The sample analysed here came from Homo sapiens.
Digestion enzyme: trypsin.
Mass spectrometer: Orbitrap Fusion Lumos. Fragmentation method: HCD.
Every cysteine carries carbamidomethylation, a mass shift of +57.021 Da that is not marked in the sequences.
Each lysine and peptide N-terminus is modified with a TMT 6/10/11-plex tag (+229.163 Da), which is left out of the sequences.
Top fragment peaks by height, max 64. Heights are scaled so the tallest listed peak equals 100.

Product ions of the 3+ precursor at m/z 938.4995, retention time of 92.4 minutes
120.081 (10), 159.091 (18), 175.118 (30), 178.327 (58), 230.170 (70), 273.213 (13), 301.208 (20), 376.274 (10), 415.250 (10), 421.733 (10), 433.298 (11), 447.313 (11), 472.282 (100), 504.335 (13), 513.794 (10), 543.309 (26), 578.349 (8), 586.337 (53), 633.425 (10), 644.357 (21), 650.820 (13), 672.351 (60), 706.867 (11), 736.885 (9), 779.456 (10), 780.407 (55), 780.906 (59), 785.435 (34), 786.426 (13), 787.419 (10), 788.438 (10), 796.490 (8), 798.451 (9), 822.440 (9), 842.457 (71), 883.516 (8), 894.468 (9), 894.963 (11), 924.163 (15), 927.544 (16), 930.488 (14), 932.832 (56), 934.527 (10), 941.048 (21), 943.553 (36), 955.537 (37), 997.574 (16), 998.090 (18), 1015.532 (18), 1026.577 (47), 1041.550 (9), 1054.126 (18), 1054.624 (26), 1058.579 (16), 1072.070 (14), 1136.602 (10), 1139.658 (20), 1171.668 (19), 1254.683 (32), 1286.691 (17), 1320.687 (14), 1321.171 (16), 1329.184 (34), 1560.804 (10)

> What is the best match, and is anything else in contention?
ANQELGLALDSWDLDFYTKR
Probability: 99%
Not ruled out: n/a

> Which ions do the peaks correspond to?
175.118: y1
633.425: y3
796.490: y4
943.553: y5
472.282: y5²⁺
1058.579: y6
1171.668: y7
586.337: y7²⁺
1286.691: y8
736.885: y9²⁺
780.407: y10²⁺
894.468: y12²⁺
301.208: b1
415.250: b2
543.309: b3
672.351: b4
785.435: b5
842.457: b6
955.537: b7
1026.577: b8
1139.658: b9
1254.683: b10
779.456: y4-NH3
1041.550: y6-NH3
273.213: a1
644.357: a4
927.544: a7
932.832: parent-NH3³⁺
120.081: imm. F
159.091: imm. W
230.170: cleaved tag
780.906: y10²⁺ 13C
894.963: y12²⁺ 13C

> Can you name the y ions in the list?
y1, y3, y4, y5, y6, y7, y8, y9, y10 and y12.

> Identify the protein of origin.
Phosphoribosylformylglycinamidine synthase (PFAS, O15067), residues 187 to 206.